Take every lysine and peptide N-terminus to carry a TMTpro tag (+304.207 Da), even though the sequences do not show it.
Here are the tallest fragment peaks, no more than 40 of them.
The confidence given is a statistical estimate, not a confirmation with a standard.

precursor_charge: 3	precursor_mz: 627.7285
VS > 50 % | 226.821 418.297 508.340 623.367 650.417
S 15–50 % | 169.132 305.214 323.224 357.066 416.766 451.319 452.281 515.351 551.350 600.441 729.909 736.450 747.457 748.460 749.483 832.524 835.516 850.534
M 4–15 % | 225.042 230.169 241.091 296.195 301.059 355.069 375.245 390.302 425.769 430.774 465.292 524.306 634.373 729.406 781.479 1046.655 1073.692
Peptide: FVVVTPVVLN(deam)GK, probability 99%
Formula: C77[13C]14H151N15[15N]4O22 | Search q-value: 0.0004 | Protein match: PilZ domain-containing protein (Bd2524, Q6MK86) | Residues: 133-144 | Observed mass: 1880.164 Da | Residues the ladder does not order: P6-V7
Peak annotations: {"y1": 451.319, "y2": 508.340, "y3": 623.367, "y4": 736.450, "y5": 835.516, "b1": 452.281, "b2": 551.350, "b3": 650.417, "b4": 749.483, "b5": 850.534, "b7": 1046.655, "b5-18": 832.524, "internal PVV": 296.195, "internal PVVLN(deam)": 524.306, "tag ion": 305.214}

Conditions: The digestion used trypsin. Source instrument: Orbitrap Fusion Lumos.